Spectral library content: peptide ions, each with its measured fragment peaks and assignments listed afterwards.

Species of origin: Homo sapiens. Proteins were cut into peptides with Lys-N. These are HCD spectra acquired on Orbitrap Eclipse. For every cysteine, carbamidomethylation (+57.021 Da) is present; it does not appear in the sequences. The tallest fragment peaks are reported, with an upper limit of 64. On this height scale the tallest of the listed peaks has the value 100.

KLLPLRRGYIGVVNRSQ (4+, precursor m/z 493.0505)
614.366 | 100 (y16³⁺)
489.044 | 36 (parent-NH3⁴⁺+i)
576.672 | 30 (y15³⁺)
504.250 | 27 (y4)
488.794 | 26 (parent-NH3⁴⁺)
129.102 | 20
625.889 | 20 (b11-NH3²⁺)
603.319 | 19 (y5)
675.423 | 12 (b12-NH3²⁺)
608.692 | 12
661.423 | 10
634.405 | 9 (b11²⁺)
539.310 | 8 (y14³⁺+i)
669.937 | 8
484.539 | 7
484.791 | 7
538.972 | 7 (y14³⁺)
799.444 | 7 (y14-NH3²⁺)
571.679 | 7
120.080 | 6
229.040 | 6
618.029 | 5
683.935 | 5 (b12²⁺)
759.411 | 4 (y7)
197.165 | 4
599.357 | 4
617.695 | 4
676.418 | 4
302.165 | 4 (y5²⁺)
533.301 | 4
623.701 | 3
225.159 | 3 (b2-NH3)
487.224 | 3 (y4-NH3)
450.954 | 3
229.010 | 3
199.180 | 3
760.394 | 3
417.595 | 3
136.076 | 3 (Imm-Y)
450.621 | 3
624.027 | 3
566.007 | 3
430.521 | 2
570.854 | 2
620.402 | 2
571.335 | 2
726.426 | 2
605.333 | 2
526.839 | 2
477.793 | 2
532.322 | 2
808.465 | 2
611.895 | 2
694.378 | 2 (y12-NH3²⁺)
896.505 | 2
254.124 | 2
132.101 | 2
570.995 | 2
549.350 | 2 (b9²⁺)
707.032 | 2
485.802 | 2
615.163 | 2
748.379 | 2
624.848 | 2 (y11²⁺)
Confidence in the match: 0.99